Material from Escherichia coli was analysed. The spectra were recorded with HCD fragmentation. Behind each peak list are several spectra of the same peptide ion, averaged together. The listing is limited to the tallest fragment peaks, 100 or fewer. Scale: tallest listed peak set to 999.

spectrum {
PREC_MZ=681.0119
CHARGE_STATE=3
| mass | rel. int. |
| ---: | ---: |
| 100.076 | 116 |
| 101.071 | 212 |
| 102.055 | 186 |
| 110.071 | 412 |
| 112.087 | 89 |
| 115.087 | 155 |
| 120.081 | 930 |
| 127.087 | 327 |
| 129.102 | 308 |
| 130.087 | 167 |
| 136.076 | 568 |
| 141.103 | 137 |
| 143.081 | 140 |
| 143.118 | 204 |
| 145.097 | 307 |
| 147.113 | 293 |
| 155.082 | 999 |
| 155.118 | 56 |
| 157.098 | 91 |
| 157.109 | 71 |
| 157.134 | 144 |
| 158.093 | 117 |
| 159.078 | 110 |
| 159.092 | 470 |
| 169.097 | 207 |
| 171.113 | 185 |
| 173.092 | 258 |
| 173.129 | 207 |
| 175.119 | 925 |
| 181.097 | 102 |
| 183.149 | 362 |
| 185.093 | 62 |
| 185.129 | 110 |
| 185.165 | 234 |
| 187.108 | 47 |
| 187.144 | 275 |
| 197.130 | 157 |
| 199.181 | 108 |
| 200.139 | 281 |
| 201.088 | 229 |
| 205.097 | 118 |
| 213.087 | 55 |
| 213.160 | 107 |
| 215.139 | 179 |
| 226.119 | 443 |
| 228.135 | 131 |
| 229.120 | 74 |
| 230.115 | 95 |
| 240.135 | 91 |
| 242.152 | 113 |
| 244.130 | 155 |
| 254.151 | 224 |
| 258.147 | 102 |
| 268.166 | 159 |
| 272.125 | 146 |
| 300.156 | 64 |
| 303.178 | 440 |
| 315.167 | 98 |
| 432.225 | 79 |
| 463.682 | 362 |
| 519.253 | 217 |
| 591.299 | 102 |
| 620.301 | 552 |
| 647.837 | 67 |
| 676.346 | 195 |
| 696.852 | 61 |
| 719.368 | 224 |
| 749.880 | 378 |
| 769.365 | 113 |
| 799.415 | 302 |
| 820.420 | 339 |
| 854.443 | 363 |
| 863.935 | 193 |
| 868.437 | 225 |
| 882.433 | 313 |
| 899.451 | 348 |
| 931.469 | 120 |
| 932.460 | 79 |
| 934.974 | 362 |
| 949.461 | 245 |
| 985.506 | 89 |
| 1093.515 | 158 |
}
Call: ATAAEVFGLPLETVTSEQR + a sodium ion in place of a proton (+21.982 Da) (site open), probability 99%
Fragment annotation:
101.071	immonium Q
102.055	immonium E
112.087	immonium R-NH3
115.087	internal AA-CO
120.081	immonium F
143.081	internal AA
143.118	internal GL-CO
145.097	a2
155.082	b2-H2O
157.109	y1-H2O
158.093	y1-NH3
171.113	internal GL
173.092	b2
175.119	y1
201.088	internal AE
205.097	internal FG
226.119	b3-H2O
229.120	internal EV
244.130	b3
268.166	internal GLP
272.125	internal AAE
300.156	internal AEV
303.178	y2
315.167	b4
432.225	y3
519.253	y4
591.299	y10(2+)
620.301	y5
647.837	y11(2+)
676.346	y12(2+)
719.368	y6
749.880	y13(2+)
799.415	y14(2+)
820.420	y7
863.935	y15(2+)
899.451	y16(2+)
934.974	y17(2+)
985.506	y18(2+)